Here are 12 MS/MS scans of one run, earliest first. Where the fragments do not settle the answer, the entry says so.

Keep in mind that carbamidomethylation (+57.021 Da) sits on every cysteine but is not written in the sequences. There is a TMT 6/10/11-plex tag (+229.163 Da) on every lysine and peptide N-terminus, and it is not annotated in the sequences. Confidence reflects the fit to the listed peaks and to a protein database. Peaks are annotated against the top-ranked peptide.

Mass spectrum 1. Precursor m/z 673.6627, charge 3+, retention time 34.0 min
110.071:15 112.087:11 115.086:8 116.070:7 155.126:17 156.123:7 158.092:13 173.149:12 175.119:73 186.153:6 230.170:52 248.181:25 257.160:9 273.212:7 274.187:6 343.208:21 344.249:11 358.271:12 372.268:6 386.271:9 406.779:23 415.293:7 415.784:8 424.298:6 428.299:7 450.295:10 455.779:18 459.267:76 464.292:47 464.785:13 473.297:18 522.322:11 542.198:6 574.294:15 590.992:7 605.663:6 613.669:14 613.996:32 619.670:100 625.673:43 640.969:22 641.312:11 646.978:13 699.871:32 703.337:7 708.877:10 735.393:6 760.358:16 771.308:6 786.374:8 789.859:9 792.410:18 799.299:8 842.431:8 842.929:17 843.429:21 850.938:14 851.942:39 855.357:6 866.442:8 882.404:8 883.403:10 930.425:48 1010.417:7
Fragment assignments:
112.087 → Imm-R-NH3
158.092 → y1-NH3+
175.119 → y1+
230.170 → whole tag
257.160 → y2-NH3+
274.187 → y2+
372.268 → b2++
386.271 → b1+
406.779 → b3-H3PO4++
459.267 → y4+
464.292 → b4-H3PO4++
574.294 → y5+
703.337 → y6+
786.374 → y7-CH4SO+
930.425 → y9-CH4SO+
Peptide: RKS[+79.9663]DGSM[+15.9949]EDANVR
Est. probability: 60%
Competing matches: RKSDGS[+79.9663]M[+15.9949]EDANVR (prob. 35%)

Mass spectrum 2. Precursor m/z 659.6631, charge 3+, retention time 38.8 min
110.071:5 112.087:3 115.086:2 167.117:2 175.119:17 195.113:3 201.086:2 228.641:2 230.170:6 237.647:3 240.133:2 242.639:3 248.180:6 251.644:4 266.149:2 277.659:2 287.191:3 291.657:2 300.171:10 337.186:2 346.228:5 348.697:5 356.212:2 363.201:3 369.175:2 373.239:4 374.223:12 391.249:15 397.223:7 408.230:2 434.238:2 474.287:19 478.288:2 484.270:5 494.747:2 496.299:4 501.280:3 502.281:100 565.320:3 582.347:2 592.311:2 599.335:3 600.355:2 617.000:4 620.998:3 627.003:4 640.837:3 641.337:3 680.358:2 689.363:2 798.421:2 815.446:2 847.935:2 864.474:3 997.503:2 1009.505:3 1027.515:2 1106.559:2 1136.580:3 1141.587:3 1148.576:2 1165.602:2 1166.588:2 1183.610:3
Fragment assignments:
112.087 → Imm-R-NH3
167.117 → int. PP-CO
175.119 → y1+
195.113 → int. PP
201.086 → int. AE
230.170 → whole tag
240.133 → int. PAA
266.149 → int. PPA
287.191 → b1+
337.186 → int. PPAA
346.228 → a2+
356.212 → b2-H2O+
363.201 → int. PPPA
369.175 → int. PAAE
374.223 → b2+
408.230 → y7-H3PO4++
434.238 → int. PPPAA
474.287 → a3+
484.270 → b3-H2O+
502.281 → b3+
592.311 → y11-H3PO4++
599.335 → b4+
600.355 → y5-H3PO4+
627.003 → precursor-H3PO4+++
640.837 → y12-H3PO4++
641.337 → y12-H3PO4++ isotope
689.363 → y13-H3PO4++
815.446 → y7-H3PO4+
864.474 → b7+
1183.610 → y11-H3PO4+
Peptide: GSQPPPAAESQSS[+79.9663]LRR
Est. probability: 50%
Competing matches: GSQPPPAAESQS[+79.9663]SLRR (prob. 40%); GSQPPPAAES[+79.9663]QSSLRR (prob. 10%)

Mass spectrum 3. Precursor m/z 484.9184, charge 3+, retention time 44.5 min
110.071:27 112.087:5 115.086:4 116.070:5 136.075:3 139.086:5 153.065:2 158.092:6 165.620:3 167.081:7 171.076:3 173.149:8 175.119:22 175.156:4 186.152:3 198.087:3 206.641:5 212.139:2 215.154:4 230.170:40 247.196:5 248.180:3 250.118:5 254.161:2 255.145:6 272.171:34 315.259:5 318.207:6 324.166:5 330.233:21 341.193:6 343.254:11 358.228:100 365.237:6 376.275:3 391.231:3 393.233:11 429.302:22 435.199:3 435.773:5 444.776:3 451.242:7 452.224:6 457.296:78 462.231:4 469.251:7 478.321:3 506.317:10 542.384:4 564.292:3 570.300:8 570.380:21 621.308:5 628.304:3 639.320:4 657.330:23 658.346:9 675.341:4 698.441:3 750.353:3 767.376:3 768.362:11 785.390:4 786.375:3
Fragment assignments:
112.087 → Imm-R-NH3
158.092 → y1-NH3+
175.119 → y1+
230.170 → whole tag
254.161 → y2-H2O+
255.145 → y2-NH3+
272.171 → y2+
330.233 → a1+
341.193 → y3-H3PO4+
358.228 → b1+
429.302 → a2+
457.296 → b2+
469.251 → y4-H3PO4+
542.384 → a3+
570.300 → y5-H3PO4+
570.380 → b3+
657.330 → y6-H3PO4+
698.441 → b4+
785.390 → y7-H3PO4+
Peptide: QVLQSTQS[+79.9663]PR
Est. probability: 98%
Modified residues: phosphorylation on S8; Precursor error: -0.2 ppm

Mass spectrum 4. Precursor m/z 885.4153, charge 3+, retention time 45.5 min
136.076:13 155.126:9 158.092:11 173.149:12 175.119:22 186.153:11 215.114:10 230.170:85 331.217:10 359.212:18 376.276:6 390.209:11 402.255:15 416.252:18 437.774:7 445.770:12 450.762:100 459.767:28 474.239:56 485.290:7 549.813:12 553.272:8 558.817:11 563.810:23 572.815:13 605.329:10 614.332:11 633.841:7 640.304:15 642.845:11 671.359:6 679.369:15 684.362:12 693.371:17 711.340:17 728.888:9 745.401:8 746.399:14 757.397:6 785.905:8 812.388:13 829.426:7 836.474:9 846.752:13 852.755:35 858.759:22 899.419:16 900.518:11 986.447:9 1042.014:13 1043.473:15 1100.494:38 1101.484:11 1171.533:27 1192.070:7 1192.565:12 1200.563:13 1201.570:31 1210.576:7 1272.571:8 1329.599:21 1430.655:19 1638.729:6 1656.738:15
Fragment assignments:
136.076 → Imm-Y
158.092 → y1-NH3+
175.119 → y1+
215.114 → y2-NH3+
230.170 → whole tag
331.217 → a1+
359.212 → b1+
390.209 → y4+
416.252 → b3++
450.762 → b4-H3PO4++
474.239 → b2+
553.272 → y5+
563.810 → b6-H3PO4++
614.332 → b7-H3PO4++
640.304 → y6+
642.845 → b8-H3PO4++
693.371 → b9-H3PO4++
711.340 → y7+
728.888 → b10-H3PO4++
757.397 → b11-H3PO4++
785.905 → b12-H3PO4++
812.388 → y8+
829.426 → b13-H3PO4++
852.755 → precursor-H3PO4+++
899.419 → y9+
900.518 → b4-H3PO4+
986.447 → y10+
1042.014 → y20-H3PO4++
1043.473 → y11+
1100.494 → y12+
1171.533 → y13+
1272.571 → y14+
1329.599 → y15+
1430.655 → y16+
1638.729 → y18-H2O+
1656.738 → y18+
Peptide: EDKS[+79.9663]PETGTAGGSSTASYSAGR
Est. probability: 99%
Modified residues: phosphorylation on S4; Precursor error: -1.3 ppm

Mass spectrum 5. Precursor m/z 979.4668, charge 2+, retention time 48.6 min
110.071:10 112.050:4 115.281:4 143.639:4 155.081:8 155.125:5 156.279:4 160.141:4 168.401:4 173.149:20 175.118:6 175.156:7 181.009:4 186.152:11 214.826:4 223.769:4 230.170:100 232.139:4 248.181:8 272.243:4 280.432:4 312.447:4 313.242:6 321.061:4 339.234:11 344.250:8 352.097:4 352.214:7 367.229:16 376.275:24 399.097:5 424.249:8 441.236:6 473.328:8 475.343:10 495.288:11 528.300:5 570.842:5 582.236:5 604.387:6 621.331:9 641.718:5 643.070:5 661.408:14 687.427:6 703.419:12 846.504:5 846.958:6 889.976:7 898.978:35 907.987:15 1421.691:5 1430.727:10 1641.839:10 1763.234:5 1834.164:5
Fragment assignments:
110.071 → Imm-H
230.170 → whole tag
339.234 → a1+
367.229 → b1+
376.275 → y1+
424.249 → b2+
475.343 → y2+
495.288 → b3+
604.387 → y3+
621.331 → b5-H3PO4+
687.427 → y4-CH4SO+
Peptide: HGAGS[+79.9663]GCLGTM[+15.9949]EVK
Est. probability: 75%
Competing matches: HGAGSGCLGT[+79.9663]M[+15.9949]EVK (prob. 20%)

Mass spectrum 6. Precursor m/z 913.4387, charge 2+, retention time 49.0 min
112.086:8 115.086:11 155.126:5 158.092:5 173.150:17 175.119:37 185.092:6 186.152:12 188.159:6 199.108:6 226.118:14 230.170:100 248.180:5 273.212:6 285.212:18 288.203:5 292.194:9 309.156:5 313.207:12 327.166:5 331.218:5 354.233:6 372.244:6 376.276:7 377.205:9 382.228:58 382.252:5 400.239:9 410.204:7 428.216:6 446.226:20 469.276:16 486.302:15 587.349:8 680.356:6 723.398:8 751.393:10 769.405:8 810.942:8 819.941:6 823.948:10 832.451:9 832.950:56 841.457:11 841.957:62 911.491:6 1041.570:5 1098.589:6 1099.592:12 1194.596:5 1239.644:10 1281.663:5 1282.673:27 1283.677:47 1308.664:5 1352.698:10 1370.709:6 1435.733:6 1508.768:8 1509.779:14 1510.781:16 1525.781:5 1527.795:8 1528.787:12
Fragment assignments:
112.086 → Imm-R-NH3
158.092 → y1-NH3+
175.119 → y1+
230.170 → whole tag
288.203 → y2+
377.205 → b1+
446.226 → b2-H3PO4+
469.276 → y4-NH3+
486.302 → y4+
587.349 → y5+
1041.570 → y10+
1098.589 → y11+
1282.673 → y13+
Peptide: M[+15.9949]S[+79.9663]PSGGAPQTTPTLR
Est. probability: 99%
Modified residues: oxidation on M1 and phosphorylation on S2; Precursor error: -0.9 ppm

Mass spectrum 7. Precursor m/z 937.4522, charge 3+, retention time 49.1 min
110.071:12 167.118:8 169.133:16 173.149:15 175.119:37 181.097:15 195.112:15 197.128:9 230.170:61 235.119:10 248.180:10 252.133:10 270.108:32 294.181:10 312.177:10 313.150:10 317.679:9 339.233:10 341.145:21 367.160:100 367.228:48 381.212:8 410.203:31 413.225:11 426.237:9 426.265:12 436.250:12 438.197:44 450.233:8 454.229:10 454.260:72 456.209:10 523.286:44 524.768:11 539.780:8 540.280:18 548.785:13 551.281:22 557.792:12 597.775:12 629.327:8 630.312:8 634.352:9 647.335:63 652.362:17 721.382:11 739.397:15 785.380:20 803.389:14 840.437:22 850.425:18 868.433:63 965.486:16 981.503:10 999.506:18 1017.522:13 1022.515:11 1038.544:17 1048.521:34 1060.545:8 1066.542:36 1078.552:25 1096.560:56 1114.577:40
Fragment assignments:
110.071 → Imm-H
167.118 → int. PP-CO
169.133 → int. PV-CO
175.119 → y1+
195.112 → int. PP
197.128 → int. PV
230.170 → whole tag
235.119 → int. PH
252.133 → int. PPG
270.108 → int. PGD
294.181 → int. PPV
312.177 → y2+
317.679 → b4-H2O++
339.233 → a1+
341.145 → int. PGDA
367.160 → int. PPGD
367.228 → b1+
381.212 → int. PPVS
413.225 → y3+
426.265 → a2+
436.250 → b2-H2O+
438.197 → int. PPGDA
450.233 → int. PTPPG
454.229 → int. PGDAL
454.260 → b2+
524.768 → b8-H2O++
548.785 → y10-H3PO4++
551.281 → int. PPGDAL
597.775 → y10++
629.327 → y5-H2O+
630.312 → y5-NH3+
634.352 → b4-H2O+
647.335 → y5+
652.362 → b4+
721.382 → b5-H2O+
739.397 → b5+
803.389 → y7-H3PO4+
840.437 → a6+
850.425 → b6-H2O+
868.433 → b6+
965.486 → b7+
999.506 → y9-H3PO4+
1038.544 → a8+
1048.521 → b8-H2O+
1066.542 → b8+
1096.560 → y10-H3PO4+
Peptide: HSPTSEPTPPGDALPPVSS[+79.9663]PHTHR
Est. probability: 85%
Competing matches: HSPTSEPTPPGDALPPVS[+79.9663]SPHTHR (prob. 10%)
Modified residues: phosphorylation on S19; Precursor error: -1.4 ppm

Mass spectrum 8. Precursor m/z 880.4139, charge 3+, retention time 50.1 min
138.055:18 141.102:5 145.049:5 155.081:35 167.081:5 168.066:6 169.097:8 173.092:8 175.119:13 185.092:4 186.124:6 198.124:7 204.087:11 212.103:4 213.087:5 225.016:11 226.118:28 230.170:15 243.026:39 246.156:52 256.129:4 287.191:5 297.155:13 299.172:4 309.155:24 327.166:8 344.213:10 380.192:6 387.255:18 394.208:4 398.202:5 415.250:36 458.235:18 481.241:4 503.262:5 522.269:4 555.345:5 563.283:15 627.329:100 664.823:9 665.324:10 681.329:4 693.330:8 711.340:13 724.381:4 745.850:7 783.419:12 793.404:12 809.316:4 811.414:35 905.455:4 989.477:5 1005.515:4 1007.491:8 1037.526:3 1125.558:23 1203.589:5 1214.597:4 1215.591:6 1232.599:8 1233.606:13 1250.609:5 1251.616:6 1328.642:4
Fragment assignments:
141.102 → int. AP-CO
155.081 → int. PG
167.081 → int. PS-H2O
169.097 → int. AP
173.092 → int. AT
175.119 → y1+
185.092 → int. PS
198.124 → int. QP-CO
213.087 → int. PD
226.118 → int. QP
230.170 → whole tag
246.156 → y2+
256.129 → int. TPG
287.191 → b1+
297.155 → int. PAQ
327.166 → int. PGAT
344.213 → b2+
387.255 → a3+
394.208 → int. PAQP
398.202 → int. PGATA
415.250 → b3+
458.235 → y4+
481.241 → int. PAQPS
522.269 → int. PGAPAQ
627.329 → b5+
711.340 → y7-H3PO4+
724.381 → b6+
783.419 → a7+
793.404 → b7-H2O+
809.316 → y7+
811.414 → b7+
1007.491 → y10-H3PO4+
1232.599 → y13-H3PO4+
Peptide: GGAPDPSPGATATPGAPAQPSS[+79.9663]PDAR
Est. probability: 75%
Competing matches: GGAPDPSPGATATPGAPAQPS[+79.9663]SPDAR (prob. 15%)

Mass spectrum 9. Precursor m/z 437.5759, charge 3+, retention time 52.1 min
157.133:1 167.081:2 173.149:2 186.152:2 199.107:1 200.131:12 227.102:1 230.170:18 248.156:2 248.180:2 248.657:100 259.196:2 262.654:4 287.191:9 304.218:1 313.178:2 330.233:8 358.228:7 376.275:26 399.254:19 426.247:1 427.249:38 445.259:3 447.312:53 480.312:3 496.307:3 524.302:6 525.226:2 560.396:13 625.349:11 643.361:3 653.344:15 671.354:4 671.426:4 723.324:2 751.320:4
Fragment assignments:
199.107 → int. PE-CO
227.102 → int. PE
230.170 → whole tag
259.196 → a1+
287.191 → b1+
330.233 → a2+
358.228 → b2+
376.275 → y1+
427.249 → b3-H3PO4+
447.312 → y2+
524.302 → b4-H3PO4+
525.226 → b3+
560.396 → y3+
653.344 → b5-H3PO4+
671.426 → y4-H2O+
723.324 → a5+
751.320 → b5+
Peptide: GAS[+79.9663]PELAK
Est. probability: 99%
Modified residues: phosphorylation on S3; Precursor error: +0.8 ppm

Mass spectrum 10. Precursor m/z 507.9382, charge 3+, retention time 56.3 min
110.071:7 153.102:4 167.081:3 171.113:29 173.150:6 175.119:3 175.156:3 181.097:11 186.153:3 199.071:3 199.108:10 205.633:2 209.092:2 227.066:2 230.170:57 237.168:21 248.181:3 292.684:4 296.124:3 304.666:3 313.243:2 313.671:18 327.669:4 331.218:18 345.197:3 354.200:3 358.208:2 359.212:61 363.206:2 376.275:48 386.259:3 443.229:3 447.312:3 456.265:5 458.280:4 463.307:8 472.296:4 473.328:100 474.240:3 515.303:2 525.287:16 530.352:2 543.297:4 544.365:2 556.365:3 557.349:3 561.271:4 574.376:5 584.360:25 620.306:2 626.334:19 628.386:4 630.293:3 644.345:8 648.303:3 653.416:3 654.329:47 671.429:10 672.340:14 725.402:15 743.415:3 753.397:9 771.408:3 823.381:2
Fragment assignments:
171.113 → int. PT-CO
181.097 → int. PT-H2O
199.108 → int. PT
230.170 → whole tag
237.168 → y2++
331.218 → a1+
359.212 → b1+
376.275 → y1+
456.265 → b2+
473.328 → y2+
525.287 → b3-H3PO4+
556.365 → y3-H2O+
557.349 → y3-NH3+
574.376 → y3+
653.416 → y4-H2O+
654.329 → b4-H3PO4+
671.429 → y4+
753.397 → b5-H3PO4+
Peptide: EPS[+79.9663]EVPTPK
Est. probability: 95%
Competing matches: EPSEVPT[+79.9663]PK (prob. 5%)
Modified residues: phosphorylation on S3; Precursor error: +2.3 ppm

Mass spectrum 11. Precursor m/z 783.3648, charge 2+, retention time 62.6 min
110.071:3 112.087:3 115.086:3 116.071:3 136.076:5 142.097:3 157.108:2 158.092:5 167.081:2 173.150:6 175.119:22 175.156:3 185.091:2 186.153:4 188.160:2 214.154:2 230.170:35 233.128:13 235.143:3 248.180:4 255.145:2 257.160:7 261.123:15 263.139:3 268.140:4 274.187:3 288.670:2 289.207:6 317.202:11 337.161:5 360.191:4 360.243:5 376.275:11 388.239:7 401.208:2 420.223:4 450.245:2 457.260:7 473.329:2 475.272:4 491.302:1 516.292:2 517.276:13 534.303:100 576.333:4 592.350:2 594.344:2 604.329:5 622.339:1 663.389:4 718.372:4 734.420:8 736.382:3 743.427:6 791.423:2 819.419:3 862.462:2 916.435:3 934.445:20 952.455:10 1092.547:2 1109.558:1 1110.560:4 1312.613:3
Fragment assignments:
112.087 → Imm-R-NH3
136.076 → Imm-Y
157.108 → y1-H2O+
158.092 → y1-NH3+
175.119 → y1+
230.170 → whole tag
233.128 → int. PY-CO
235.143 → int. YV-CO
257.160 → y2-NH3+
261.123 → int. PY
263.139 → int. YV
274.187 → y2+
289.207 → a1+
317.202 → b1+
360.191 → int. PYV
360.243 → a2+
388.239 → b2+
420.223 → y3-NH3+
457.260 → b3-H2O+
475.272 → b3+
516.292 → y4-H2O+
517.276 → y4-NH3+
534.303 → y4+
594.344 → a4+
604.329 → b4-H2O+
622.339 → b4+
718.372 → b5-H2O+
736.382 → b5+
819.419 → b6-H3PO4+
934.445 → b7-H3PO4+
Peptide: SASFNT[+79.9663]DPYVR
Est. probability: 99%
Modified residues: phosphorylation on T6; Precursor error: +1.6 ppm

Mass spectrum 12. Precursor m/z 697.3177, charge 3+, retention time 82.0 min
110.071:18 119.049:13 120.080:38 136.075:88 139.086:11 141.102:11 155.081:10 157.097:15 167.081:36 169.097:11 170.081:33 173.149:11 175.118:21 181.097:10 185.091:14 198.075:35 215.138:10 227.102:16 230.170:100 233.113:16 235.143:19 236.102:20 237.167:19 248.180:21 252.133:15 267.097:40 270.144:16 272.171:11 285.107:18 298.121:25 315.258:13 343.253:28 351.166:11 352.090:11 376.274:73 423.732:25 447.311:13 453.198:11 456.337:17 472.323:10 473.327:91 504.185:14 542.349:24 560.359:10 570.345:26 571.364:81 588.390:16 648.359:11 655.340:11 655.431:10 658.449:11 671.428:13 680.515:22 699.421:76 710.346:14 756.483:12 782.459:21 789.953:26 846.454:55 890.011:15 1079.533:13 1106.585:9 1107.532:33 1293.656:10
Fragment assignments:
136.075 → Imm-Y
230.170 → whole tag
233.113 → y2+
315.258 → a1+
343.253 → b1+
456.337 → b2+
571.364 → b3+
671.428 → a4+
699.421 → b4+
782.459 → b5-CH4SO+
846.454 → b5+
Peptide: ILDQM[+15.9949]PAT[+79.9663]PSSPMYVD
Est. probability: 50%
Competing matches: ILDQM[+15.9949]PATPSS[+79.9663]PMYVD (prob. 25%); ILDQM[+15.9949]PATPSSPMY[+79.9663]VD (prob. 10%); ILDQM[+15.9949]PATPS[+79.9663]SPMYVD (prob. 5%)

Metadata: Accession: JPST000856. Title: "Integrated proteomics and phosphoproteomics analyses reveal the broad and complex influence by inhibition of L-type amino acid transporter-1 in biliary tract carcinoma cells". The biological material was derived from Homo sapiens. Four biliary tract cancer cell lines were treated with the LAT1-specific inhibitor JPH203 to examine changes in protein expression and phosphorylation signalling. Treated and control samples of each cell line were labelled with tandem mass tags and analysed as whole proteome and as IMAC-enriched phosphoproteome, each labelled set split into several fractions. The sample: strain: HuCCT1; material: biliary tract cancer cells; extract: IMAC phosphopeptide enrichment. Proteins were digested with trypsin. Instrument | Q Exactive.